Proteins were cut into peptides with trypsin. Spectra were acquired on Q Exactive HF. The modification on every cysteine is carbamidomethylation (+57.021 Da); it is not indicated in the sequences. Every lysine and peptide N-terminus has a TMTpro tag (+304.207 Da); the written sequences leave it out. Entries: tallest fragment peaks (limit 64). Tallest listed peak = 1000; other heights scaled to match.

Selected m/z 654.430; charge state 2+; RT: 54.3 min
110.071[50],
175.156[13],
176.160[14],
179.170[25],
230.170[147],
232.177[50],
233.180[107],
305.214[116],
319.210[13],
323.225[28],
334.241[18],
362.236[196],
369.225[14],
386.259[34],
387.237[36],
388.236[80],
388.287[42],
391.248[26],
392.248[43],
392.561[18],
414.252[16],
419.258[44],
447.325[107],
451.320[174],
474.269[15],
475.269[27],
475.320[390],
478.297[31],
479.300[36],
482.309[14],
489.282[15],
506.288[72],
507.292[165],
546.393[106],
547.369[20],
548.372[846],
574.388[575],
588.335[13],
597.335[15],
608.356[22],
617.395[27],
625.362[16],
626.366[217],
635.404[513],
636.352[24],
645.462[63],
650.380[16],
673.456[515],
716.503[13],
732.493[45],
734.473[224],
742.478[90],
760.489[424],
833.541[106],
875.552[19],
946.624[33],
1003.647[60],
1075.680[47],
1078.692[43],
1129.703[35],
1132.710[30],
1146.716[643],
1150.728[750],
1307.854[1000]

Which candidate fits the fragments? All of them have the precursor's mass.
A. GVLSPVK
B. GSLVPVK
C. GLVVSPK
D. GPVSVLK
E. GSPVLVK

Candidate C. Count of matched b and y ions: 5 for A, 3 for B, 11 for C, 3 for D and 3 for E.

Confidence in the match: almost certain
Explained peaks:
mz,ion
305.214,cleaved tag
334.241,a1
362.236,b1
447.325,a2
451.320,y1
475.320,b2
546.393,a3
548.372,y2
574.388,b3
617.395,y3-H2O
635.404,y3
645.462,a4
673.456,b4
732.493,a5
734.473,y4
742.478,b5-H2O
760.489,b5
833.541,y5
946.624,y6
1307.854,precursor